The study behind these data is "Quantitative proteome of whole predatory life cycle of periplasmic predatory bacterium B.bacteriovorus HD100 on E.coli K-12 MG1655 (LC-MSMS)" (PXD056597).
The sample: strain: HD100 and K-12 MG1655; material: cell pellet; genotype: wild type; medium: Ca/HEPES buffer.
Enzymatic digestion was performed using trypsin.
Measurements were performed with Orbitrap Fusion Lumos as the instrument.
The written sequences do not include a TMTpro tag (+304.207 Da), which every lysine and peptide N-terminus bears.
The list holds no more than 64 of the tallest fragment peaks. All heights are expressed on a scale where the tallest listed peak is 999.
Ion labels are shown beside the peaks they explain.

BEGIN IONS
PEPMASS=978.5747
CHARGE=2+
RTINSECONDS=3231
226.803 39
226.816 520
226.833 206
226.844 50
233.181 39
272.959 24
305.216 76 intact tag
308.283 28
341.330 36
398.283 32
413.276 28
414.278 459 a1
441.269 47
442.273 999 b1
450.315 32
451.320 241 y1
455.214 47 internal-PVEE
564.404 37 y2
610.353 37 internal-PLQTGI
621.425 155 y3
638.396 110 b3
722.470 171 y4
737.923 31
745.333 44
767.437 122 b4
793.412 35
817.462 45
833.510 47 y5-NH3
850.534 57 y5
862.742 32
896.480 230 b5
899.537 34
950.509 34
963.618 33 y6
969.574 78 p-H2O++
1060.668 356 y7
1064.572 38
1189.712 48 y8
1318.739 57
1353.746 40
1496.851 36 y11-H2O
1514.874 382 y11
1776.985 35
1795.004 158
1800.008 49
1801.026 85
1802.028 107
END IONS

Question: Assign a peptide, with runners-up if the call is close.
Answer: HPVEEPLQTGIK, very strong